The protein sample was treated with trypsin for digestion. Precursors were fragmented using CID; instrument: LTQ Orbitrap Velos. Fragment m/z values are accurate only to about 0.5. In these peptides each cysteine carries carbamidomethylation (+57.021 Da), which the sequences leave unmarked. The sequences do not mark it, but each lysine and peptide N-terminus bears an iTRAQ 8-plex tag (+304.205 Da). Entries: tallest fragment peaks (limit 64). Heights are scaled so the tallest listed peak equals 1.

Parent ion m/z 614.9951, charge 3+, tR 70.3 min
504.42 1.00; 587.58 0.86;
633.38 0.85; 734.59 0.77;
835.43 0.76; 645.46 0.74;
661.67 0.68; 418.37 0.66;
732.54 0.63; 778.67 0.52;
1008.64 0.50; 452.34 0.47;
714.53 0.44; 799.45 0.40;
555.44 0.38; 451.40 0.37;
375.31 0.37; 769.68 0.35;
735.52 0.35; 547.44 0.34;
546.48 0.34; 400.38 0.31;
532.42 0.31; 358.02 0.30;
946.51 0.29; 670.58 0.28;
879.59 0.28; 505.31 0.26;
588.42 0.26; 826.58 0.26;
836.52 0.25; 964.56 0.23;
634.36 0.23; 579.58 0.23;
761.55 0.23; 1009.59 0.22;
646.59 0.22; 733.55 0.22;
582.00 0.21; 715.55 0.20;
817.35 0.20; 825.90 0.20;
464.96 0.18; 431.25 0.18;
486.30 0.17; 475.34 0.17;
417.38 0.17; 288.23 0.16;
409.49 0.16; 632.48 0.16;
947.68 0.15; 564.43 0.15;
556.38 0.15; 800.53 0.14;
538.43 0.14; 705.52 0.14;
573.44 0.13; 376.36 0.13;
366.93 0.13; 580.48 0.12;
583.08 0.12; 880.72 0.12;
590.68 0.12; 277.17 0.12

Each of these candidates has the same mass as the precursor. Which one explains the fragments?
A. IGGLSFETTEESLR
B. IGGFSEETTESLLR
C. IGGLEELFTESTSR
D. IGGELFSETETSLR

Choice A, IGGLSFETTEESLR. The number of matched b and y ions is 15 for A, 5 for B, 5 for C and 8 for D.

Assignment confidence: high
Peak identities: 288.23 y2; 375.31 y3; 376.36 y3 13C; 418.37 b1 or y7^2; 475.34 b2; 486.30 y4-H2O; 504.42 y4 or a3; 532.42 b3; 546.48 b8-H2O^2; 555.44 b8^2; 633.38 y5; 634.36 y5 13C; 645.46 b4; 646.59 b4 13C; 661.67 b10-H2O^2; 670.58 b10^2; 714.53 b5-H2O; 715.55 b5-H2O 13C; 732.54 b5; 733.55 b5 13C; 769.68 b12-H2O^2; 778.67 b12^2; 835.43 y7 or b13^2; 879.59 b6; 880.72 b6 13C; 964.56 y8; 1008.64 b7; 1009.59 b7 13C